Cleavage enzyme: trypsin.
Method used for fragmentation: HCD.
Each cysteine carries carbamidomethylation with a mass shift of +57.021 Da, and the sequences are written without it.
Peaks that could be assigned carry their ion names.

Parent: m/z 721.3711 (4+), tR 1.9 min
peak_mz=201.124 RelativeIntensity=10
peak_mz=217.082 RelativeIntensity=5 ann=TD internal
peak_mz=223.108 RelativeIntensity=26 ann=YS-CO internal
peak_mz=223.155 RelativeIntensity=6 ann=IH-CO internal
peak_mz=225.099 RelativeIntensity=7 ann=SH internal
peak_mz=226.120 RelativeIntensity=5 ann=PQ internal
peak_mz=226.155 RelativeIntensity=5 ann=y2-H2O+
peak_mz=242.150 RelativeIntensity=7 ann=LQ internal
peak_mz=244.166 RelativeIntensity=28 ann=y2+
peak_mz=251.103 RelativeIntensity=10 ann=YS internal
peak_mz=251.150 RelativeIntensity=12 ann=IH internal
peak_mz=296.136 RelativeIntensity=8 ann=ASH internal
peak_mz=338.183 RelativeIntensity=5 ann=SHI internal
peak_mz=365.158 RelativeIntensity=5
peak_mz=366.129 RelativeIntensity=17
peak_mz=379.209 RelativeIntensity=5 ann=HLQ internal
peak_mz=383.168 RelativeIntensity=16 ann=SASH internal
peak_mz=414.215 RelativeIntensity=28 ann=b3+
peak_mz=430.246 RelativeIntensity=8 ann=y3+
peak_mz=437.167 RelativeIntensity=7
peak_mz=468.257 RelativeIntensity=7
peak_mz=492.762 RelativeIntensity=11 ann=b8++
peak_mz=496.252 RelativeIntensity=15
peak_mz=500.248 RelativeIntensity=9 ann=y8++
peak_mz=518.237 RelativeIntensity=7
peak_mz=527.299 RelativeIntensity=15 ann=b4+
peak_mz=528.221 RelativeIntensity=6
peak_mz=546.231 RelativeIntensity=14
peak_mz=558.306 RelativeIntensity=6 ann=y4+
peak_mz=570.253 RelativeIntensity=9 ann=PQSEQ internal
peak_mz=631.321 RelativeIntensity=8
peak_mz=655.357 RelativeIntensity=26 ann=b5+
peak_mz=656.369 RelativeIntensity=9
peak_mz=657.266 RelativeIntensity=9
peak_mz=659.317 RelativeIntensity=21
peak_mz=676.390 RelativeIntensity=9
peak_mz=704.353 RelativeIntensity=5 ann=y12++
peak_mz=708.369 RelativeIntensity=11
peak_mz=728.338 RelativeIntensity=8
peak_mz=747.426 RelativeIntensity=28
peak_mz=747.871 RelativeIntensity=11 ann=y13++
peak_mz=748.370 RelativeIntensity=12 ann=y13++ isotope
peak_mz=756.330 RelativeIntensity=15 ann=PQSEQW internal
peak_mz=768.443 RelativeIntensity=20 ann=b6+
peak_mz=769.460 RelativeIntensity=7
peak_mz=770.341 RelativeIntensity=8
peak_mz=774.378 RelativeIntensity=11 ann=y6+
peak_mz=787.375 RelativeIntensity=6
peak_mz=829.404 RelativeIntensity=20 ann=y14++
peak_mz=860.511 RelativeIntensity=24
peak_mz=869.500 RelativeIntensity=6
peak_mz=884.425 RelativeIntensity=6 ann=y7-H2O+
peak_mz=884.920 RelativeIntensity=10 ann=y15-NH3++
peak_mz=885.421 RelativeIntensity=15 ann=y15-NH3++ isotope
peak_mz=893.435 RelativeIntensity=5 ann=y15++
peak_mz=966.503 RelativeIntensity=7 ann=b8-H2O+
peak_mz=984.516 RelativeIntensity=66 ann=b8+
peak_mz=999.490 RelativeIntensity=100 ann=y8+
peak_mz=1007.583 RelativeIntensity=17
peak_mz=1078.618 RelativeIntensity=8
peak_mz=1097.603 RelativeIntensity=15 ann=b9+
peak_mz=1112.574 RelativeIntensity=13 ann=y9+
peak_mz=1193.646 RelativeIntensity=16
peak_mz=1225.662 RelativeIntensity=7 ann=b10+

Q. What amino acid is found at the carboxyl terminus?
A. Lysine, i.e. K.

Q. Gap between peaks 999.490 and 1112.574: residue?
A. Gap: 113.084 | Match: leucine or isoleucine (L/I) | Residue mass: 113.084

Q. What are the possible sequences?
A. YIHLQLTDIQYSASHIPQSEQWPK
Est. probability: 99%

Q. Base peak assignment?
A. The ion at m/z 999.490 is y8+, corresponding to the last 8 residues (PQSEQWPK), charge 1+.

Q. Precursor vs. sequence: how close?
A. The theoretical m/z is 721.3672, which gives an error of +5.3 ppm.

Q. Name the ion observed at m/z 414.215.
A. m/z 414.215 = b3+; the first 3 residues (YIH), charge 1+.

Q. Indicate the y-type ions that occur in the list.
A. y2, y3, y4, y6, y8, y9, y12, y13, y14 and y15.